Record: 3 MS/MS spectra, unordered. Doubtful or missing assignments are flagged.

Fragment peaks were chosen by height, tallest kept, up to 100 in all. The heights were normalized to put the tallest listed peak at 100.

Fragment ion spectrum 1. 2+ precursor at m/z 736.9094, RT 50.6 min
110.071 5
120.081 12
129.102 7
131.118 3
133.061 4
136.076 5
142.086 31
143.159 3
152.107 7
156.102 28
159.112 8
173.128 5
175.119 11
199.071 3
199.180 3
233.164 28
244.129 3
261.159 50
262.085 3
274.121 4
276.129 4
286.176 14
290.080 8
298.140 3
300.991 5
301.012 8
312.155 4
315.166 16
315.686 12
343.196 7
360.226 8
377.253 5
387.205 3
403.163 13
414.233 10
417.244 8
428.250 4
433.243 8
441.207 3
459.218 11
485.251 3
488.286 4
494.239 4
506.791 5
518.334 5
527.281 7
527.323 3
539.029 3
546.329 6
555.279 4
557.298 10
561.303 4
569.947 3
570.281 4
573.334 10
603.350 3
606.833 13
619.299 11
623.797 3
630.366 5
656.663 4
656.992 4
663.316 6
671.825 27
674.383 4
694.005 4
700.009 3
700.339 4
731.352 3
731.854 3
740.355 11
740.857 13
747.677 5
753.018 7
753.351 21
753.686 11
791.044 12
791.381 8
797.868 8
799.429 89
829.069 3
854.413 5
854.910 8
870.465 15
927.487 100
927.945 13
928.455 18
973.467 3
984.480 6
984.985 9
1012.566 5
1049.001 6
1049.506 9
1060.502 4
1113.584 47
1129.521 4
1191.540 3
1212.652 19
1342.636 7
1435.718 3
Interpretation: LFVK[Carboxymethyl]GAPEGVLER
Estimated confidence: 0.75
Alternatives: another sequence or form (0.25)
Peak annotations: Imm-F 120.081 | y1 175.119 | a2 233.164 | int K[Carboxymethyl]G 244.129 | b2 261.159 | int VK[Carboxymethyl] 286.176 | int APE 298.140 | int K[Carboxymethyl]GA 315.166 | int VK[Carboxymethyl]G 343.196 | b3 360.226 | int VK[Carboxymethyl]GA 414.233 | y3 417.244 | int FVK[Carboxymethyl] 433.243 | a4 518.334 | b4 546.329 | y10^2 557.298 | y5 573.334 | b5 603.350 | y11^2 606.833 | b6 674.383 | y7 799.429 | y8 870.465 | y9 927.487 | y10 1113.584 | y11 1212.652

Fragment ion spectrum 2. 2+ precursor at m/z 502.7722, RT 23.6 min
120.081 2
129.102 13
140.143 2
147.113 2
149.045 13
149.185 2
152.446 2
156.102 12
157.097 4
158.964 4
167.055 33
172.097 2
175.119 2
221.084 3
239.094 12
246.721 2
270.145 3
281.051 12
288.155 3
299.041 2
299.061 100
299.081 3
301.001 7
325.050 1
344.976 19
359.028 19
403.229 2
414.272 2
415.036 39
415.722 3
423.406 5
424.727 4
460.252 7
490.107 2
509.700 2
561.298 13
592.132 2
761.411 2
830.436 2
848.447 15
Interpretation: GVSK[Lactyl]TGLDR
Estimated confidence: 0.90
Precursor error: +0.0 ppm
From protein: Calcium-transporting ATPase (LOC113212421, A0A6J1T0Z0)
Residues the ladder does not order: G1-V2, L7-D8
Peak annotations: a2 129.102 | b2 157.097 | y1 175.119 | y3 403.229 | y7^2 424.727 | y4 460.252 | y5 561.298 | y6 761.411 | y7 848.447

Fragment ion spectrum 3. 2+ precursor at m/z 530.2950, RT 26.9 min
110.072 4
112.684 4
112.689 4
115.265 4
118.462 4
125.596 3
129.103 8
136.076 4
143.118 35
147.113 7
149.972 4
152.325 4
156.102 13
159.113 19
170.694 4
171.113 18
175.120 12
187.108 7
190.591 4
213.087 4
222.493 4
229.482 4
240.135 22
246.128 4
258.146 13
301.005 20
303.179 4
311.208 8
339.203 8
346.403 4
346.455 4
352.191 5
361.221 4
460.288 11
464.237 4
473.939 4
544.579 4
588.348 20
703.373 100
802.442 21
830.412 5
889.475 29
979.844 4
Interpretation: GLSVDQVK[Carboxymethyl]R
Estimated confidence: 0.75
Alternatives: another sequence or form (0.25)
Peak annotations: a2 143.118 | int SV-28 159.113 | b2 171.113 | y1 175.120 | int SV 187.108 | b3-18 240.135 | b3 258.146 | b4-18 339.203 | y5^2 352.191 | y2 361.221 | y3 460.288 | y4 588.348 | y5 703.373 | y6 802.442 | y7 889.475

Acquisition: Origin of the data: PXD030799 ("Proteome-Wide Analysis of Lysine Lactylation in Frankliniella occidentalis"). Taxonomy: Frankliniella sp. BIOUG14947-G11. Whole thrips ground in liquid nitrogen, urea lysis, TCA precipitation, trypsin digestion, anti-L-lactyllysine antibody immunoaffinity enrichment; nanoLC reversed-phase C18, 60 min gradient, Orbitrap data-dependent MS/MS (HCD). Protease for the digest: trypsin. Peptides were fragmented with HCD and the spectra were recorded on Q Exactive HF.